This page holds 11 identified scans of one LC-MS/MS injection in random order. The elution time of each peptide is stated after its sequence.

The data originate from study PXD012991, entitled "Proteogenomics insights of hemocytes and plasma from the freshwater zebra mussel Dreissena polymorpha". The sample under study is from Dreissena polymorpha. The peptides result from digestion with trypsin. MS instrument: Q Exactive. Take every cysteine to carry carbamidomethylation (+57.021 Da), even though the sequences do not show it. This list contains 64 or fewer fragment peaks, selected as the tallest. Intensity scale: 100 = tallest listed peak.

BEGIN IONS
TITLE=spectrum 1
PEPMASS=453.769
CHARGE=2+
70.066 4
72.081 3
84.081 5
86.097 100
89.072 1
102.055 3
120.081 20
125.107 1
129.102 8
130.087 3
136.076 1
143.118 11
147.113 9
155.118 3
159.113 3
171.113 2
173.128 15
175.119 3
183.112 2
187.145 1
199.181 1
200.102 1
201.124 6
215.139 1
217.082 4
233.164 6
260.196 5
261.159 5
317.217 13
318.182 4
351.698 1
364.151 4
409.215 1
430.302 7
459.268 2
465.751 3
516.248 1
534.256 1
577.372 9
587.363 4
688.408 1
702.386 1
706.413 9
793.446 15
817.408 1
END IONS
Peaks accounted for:
y1: 147.113
y2: 260.196
y3: 317.217
y4: 430.302
y5: 577.372
y6: 706.413
y7: 793.446
b2: 201.124
y1-H2O: 129.102
y1-NH3: 130.087
y6-H2O: 688.408
b2-H2O: 183.112
a2: 173.128
int. LG-CO: 143.118
int. LG: 171.113
int. SE: 217.082
int. FL-CO: 233.164
int. FL: 261.159
int. FLG: 318.182
int. SEF: 364.151
immonium K-NH3: 84.081
immonium L/I: 86.097
immonium E: 102.055
immonium F: 120.081
Ranking: {"LSEFLGLK": 0.99}
Eluted at 61.2 min

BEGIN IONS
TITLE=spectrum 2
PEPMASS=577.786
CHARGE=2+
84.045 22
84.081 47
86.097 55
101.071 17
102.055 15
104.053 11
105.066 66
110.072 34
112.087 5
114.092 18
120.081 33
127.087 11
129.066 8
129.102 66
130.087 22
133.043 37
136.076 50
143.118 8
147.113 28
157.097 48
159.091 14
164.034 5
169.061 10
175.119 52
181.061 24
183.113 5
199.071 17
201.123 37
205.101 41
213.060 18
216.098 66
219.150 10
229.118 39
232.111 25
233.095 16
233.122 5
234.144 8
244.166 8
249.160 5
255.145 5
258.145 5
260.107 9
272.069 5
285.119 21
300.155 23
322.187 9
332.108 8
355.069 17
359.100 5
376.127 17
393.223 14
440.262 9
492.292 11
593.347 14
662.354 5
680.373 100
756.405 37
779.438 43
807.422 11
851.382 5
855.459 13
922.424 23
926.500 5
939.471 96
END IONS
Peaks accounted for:
y1: 175.119
y2: 322.187
y3: 393.223
y4: 492.292
y6: 680.373
y7: 779.438
y8: 939.471
b2: 216.098
b3: 376.127
b2-NH3: 199.071
b3-NH3: 359.100
immonium Q-NH3: 84.045
immonium Q: 101.071
immonium R-NH3: 112.087
immonium F: 120.081
immonium C(cam): 133.043
Ranking: {"SQCVSTVAFR": 0.99}
Probably co-isolated: DLAVGGTTPAPR, 2+, precursor 577.81. Ions: b2 229.118, b3 300.155, y4 440.262, y8 756.405, y10 926.500
Eluted at 38.8 min

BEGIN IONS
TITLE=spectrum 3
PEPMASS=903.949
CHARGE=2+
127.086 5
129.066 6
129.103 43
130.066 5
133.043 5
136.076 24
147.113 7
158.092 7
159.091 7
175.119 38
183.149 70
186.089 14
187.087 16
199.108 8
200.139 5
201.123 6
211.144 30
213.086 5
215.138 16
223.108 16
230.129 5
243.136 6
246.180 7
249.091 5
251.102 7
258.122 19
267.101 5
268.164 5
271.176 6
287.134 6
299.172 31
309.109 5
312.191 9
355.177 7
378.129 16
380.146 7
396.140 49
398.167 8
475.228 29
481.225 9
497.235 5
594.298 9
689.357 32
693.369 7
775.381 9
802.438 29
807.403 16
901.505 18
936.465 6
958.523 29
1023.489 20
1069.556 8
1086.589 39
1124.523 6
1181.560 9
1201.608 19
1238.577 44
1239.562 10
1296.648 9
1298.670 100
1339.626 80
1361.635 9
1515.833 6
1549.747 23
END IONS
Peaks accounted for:
y1: 175.119
y5: 594.298
y6: 693.369
y7: 807.403
y8: 936.465
y9: 1023.489
y10: 1124.523
y11: 1181.560
y12: 1238.577
y13: 1339.626
y15: 1549.747
y15²⁺: 775.381
b2: 258.122
b3: 355.177
y1-NH3: 158.092
a2: 230.129
int. PIT: 312.191
immonium W: 159.091
Ranking: {"AWPITGGTSENVNGFTR": 0.90}
Eluted at 63.5 min

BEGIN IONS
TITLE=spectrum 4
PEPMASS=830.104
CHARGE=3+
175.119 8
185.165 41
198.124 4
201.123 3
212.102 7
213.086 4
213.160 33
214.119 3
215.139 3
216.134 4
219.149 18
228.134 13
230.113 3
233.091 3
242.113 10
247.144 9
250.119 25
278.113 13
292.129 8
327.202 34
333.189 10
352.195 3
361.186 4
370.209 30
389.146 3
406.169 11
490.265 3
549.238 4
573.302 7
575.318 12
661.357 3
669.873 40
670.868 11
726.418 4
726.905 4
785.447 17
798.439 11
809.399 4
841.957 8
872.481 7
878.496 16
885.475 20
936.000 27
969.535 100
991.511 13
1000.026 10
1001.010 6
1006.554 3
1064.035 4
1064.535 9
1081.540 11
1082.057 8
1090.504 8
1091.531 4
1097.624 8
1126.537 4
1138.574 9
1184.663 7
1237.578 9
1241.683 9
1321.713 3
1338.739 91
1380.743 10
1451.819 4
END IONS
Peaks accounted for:
y1: 175.119
y3: 333.189
y5: 575.318
y7: 785.447
y8: 872.481
y9: 969.535
y10: 1097.624
y11: 1184.663
y12: 1241.683
y13: 1338.739
y13²⁺: 669.873
y14: 1451.819
y14²⁺: 726.418
y16²⁺: 798.439
y17²⁺: 841.957
y18²⁺: 885.475
y19²⁺: 936.000
y20²⁺: 1000.026
y22²⁺: 1138.574
b2: 213.160
b3: 327.202
b4: 490.265
y13-NH3: 1321.713
y13-NH3²⁺: 661.357
y20-NH3²⁺: 991.511
a2: 185.165
int. SK-H2O: 198.124
int. SL: 201.123
int. QT-H2O: 212.102
int. SK: 216.134
int. LN: 228.134
int. QT: 230.113
int. PGS: 242.113
int. NY-CO: 250.119
int. NY: 278.113
int. YQ: 292.129
int. PGSK: 370.209
int. NYQ: 406.169
Ranking: {"VLNYQTSSGSLPGSKPSPLLETGR": 0.99}
Eluted at 54.6 min

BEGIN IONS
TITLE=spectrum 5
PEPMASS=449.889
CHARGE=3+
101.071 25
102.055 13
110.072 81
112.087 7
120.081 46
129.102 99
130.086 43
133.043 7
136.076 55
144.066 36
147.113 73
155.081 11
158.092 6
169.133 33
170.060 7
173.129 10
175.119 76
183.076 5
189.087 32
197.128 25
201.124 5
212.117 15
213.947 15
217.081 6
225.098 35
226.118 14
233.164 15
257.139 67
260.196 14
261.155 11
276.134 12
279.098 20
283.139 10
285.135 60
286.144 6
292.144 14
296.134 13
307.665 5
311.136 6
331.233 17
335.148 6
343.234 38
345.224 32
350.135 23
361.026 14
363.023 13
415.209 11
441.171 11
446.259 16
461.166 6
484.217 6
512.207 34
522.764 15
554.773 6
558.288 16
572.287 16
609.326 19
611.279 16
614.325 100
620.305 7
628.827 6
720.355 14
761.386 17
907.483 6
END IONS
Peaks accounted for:
y1: 147.113
y2: 260.196
y3: 331.233
y4: 446.259
y5: 609.326
y8: 907.483
b2: 217.081
b4: 441.171
b5: 512.207
b6: 611.279
y1-H2O: 129.102
y1-NH3: 130.086
y6-NH3: 720.355
a2: 189.087
a5: 484.217
int. SHA: 296.134
int. YDA: 350.135
immonium Q: 101.071
immonium H: 110.072
immonium Y: 136.076
Ranking: {"DTSHAVQYDAIK": 0.99}
Eluted at 32.2 min

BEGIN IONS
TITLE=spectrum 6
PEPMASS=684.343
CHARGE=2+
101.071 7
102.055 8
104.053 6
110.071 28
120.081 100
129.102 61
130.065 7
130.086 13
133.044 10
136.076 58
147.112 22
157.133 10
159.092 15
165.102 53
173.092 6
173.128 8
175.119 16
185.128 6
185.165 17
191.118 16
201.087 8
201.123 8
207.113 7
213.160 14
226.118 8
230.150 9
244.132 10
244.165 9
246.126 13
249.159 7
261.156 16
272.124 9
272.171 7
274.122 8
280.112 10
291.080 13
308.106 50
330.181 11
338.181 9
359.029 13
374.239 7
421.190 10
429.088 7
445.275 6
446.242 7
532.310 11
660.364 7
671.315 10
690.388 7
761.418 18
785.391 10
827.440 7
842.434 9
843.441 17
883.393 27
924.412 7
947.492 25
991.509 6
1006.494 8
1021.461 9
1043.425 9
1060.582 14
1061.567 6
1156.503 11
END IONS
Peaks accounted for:
y1: 147.112
y2: 261.156
y3: 374.239
y4: 445.275
y5: 532.310
y6: 660.364
y7: 761.418
y8: 947.492
y9: 1060.582
b2: 308.106
b3: 421.190
y1-H2O: 129.102
y1-NH3: 130.086
y2-NH3: 244.132
a2: 280.112
immonium Q: 101.071
immonium F: 120.081
immonium C(cam): 133.044
immonium W: 159.092
Ranking: {"FCIWTQSAINK": 0.99}
Eluted at 63.3 min

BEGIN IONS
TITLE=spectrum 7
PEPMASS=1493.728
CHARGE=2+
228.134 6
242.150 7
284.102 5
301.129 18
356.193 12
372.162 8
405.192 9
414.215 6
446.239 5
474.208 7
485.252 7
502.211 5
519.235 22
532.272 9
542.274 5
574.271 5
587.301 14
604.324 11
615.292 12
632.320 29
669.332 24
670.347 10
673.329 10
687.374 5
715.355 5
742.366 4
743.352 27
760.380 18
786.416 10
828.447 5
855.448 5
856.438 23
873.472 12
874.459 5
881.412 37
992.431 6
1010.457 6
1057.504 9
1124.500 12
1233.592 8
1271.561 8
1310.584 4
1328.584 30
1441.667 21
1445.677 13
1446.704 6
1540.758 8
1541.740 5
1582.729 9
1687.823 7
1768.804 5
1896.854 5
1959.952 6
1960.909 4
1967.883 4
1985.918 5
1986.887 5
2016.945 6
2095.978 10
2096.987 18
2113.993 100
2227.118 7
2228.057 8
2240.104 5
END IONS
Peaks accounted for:
y5: 532.272
y6: 669.332
y8: 881.412
y9: 1010.457
y10: 1124.500
y11: 1271.561
y12: 1328.584
y13: 1441.667
y14: 1540.758
y15: 1687.823
y19: 2016.945
y20: 2113.993
y20²⁺: 1057.504
b3: 405.192
b4: 519.235
b5: 632.320
b6: 760.380
b7: 873.472
b13: 1446.704
y9-H2O: 992.431
y12-H2O: 1310.584
y20-H2O: 2095.978
y20-NH3: 2096.987
b4-NH3: 502.211
b5-NH3: 615.292
b6-H2O: 742.366
b6-NH3: 743.352
b7-H2O: 855.448
b7-NH3: 856.438
a5: 604.324
int. NI: 228.134
int. IQ: 242.150
int. WN: 301.129
int. NIQ: 356.193
int. WNI: 414.215
int. AWNI: 485.252
int. WNIQ: 542.274
Ranking: {"FAWNIQIPGGSQFVLGFNEPDHGEQAK": 0.99}
Eluted at 82.0 min

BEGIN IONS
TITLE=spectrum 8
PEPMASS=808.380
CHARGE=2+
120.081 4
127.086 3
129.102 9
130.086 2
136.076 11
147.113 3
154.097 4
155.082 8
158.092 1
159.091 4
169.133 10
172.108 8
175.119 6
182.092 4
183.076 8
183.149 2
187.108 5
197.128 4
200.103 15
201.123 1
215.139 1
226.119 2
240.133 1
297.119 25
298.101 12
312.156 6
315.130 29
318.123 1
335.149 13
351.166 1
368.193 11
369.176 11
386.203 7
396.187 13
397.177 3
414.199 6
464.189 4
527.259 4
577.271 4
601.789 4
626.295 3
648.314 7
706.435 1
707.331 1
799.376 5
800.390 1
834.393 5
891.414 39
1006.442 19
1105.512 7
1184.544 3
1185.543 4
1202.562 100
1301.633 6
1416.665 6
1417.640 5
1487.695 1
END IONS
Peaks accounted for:
y1: 175.119
y2: 335.149
y3: 464.189
y4: 577.271
y5: 648.314
y6: 834.393
y7: 891.414
y8: 1006.442
y9: 1105.512
y10: 1202.562
y10²⁺: 601.789
y11: 1301.633
y12: 1416.665
y13: 1487.695
b2: 200.103
b3: 315.130
b4: 414.199
y1-NH3: 158.092
y2-NH3: 318.123
y10-H2O: 1184.544
y10-NH3: 1185.543
b2-H2O: 182.092
b2-NH3: 183.076
b3-H2O: 297.119
b3-NH3: 298.101
b4-H2O: 396.187
b7-H2O: 707.331
a2: 172.108
a4: 386.203
prec-H2O²⁺: 799.376
int. VP-CO: 169.133
int. VP: 197.128
int. DVP: 312.156
int. PVDG: 369.176
int. PVDGWA: 626.295
immonium W: 159.091
Ranking: {"QADVPVDGWALECR": 0.99}
Eluted at 64.8 min

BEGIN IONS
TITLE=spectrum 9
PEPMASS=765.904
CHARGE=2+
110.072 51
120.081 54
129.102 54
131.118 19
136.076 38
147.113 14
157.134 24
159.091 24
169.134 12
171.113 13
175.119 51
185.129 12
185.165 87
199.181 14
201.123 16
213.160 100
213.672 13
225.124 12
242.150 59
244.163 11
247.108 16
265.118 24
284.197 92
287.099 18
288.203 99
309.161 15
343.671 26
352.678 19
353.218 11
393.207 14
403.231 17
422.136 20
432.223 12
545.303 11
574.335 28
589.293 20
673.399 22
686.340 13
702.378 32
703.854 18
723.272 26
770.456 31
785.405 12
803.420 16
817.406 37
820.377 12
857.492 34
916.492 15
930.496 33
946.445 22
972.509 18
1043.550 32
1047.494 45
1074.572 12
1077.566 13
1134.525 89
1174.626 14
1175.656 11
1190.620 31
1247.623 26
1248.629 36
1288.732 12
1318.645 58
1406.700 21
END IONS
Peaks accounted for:
y1: 175.119
y2: 288.203
y3: 403.231
y5: 589.293
y6: 702.378
y7: 817.406
y8: 946.445
y9: 1047.494
y10: 1134.525
y11: 1247.623
y12: 1318.645
b2: 213.160
b3: 284.197
a2: 185.165
int. AL-CO: 157.134
int. VA: 171.113
int. AL: 185.129
int. LS: 201.123
y11 isotope: 1248.629
Ranking: {"IVALSTEDIADDIR": 0.99}
Probably co-isolated: EYM[Oxidation]GGWNLHFADSPVTINAR, 3+, precursor 765.36. Ions: y6 673.399, y7 770.456, y9 972.509, y10 1043.550, y11 1190.620
Eluted at 70.2 min

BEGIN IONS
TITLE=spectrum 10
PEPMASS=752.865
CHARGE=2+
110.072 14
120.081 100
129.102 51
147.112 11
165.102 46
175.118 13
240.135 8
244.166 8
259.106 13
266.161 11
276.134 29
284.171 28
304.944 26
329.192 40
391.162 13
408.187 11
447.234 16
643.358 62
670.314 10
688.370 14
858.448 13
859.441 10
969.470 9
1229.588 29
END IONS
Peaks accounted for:
y1: 147.112
y2: 284.171
y3: 447.234
y5: 643.358
y7: 858.448
y10: 1229.588
b2: 276.134
b3: 391.162
y1-H2O: 129.102
y2-H2O: 266.161
y8-NH3: 969.470
y11-H2O²⁺: 670.314
b2-NH3: 259.106
immonium H: 110.072
immonium F: 120.081
Ranking: {"FQDQQSQPVYHK": 0.99}
Eluted at 22.2 min

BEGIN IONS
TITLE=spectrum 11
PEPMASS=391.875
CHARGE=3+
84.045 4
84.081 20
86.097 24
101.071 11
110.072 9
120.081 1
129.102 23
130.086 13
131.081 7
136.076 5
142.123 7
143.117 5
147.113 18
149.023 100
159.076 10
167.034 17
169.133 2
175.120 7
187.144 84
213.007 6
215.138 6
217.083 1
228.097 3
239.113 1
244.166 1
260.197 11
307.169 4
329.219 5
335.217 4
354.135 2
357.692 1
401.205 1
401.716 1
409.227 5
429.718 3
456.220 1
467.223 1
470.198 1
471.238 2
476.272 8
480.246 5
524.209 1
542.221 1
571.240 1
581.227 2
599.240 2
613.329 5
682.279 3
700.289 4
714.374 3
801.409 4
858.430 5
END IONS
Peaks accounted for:
y1: 147.113
y2: 260.197
y4: 476.272
y5: 613.329
y5²⁺: 307.169
y6: 714.374
y6²⁺: 357.692
y7: 801.409
y7²⁺: 401.205
y8: 858.430
y8²⁺: 429.718
y9²⁺: 480.246
b2: 215.138
y1-H2O: 129.102
y1-NH3: 130.086
y9-H2O²⁺: 471.238
a2: 187.144
int. TG-CO: 131.081
int. TG: 159.076
int. SE: 217.083
int. TH: 239.113
int. HSEI: 467.223
immonium E-H2O: 84.045
immonium K-NH3: 84.081
immonium L/I: 86.097
immonium H: 110.072
Ranking: {"TITGSTHSEIK": 0.99}
Eluted at 16.8 min